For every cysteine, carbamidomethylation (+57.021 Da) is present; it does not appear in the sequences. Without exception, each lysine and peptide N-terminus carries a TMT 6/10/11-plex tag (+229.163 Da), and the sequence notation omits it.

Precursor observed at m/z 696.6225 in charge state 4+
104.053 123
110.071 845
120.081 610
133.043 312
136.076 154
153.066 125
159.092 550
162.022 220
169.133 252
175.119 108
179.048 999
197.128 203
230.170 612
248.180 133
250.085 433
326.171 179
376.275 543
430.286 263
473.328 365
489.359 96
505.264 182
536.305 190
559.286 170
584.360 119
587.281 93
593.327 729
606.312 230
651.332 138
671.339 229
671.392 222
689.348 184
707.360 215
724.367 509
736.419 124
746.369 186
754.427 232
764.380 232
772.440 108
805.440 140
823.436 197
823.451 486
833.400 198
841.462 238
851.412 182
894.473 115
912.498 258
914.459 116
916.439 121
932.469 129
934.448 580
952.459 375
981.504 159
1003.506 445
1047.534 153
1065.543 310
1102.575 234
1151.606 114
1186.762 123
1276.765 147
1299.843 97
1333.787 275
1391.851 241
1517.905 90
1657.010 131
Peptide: VTPGSTCAVFGLGGVGLSAVMGCK
Conf.: 0.99
Molecular formula: C115[13C]8H205N29[15N]2O35S3 | Matched intensity: 36% | Backbone bonds with an ion: 15 of 23 | Order not shown by the fragments: V1-T2, P3-G4, F10-V15, G16-L17
Assignments: 104.053 [Imm-M] | 120.081 [Imm-F] | 133.043 [Imm-C(cam)] | 230.170 [cleaved tag] | 376.275 [y1] | 430.286 [b2] | 536.305 [y2] | 584.360 [b4] | 593.327 [y3] | 671.392 [b5] | 724.367 [y4] | 754.427 [b6-H2O] | 772.440 [b6] | 823.436 [y5] | 894.473 [y6] | 914.459 [b7-H2O] | 932.469 [b7] | 981.504 [y7] | 1003.506 [b8] | 1102.575 [b9] | 1151.606 [y9]

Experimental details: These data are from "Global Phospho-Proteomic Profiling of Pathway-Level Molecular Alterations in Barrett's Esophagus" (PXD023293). The sample was prepared from Homo sapiens. Proteolytic enzyme: trypsin. Data were collected on Q Exactive HF-X. The peak lists were processed by MaxQuant, which moves fragments of known charge to their 1+ m/z.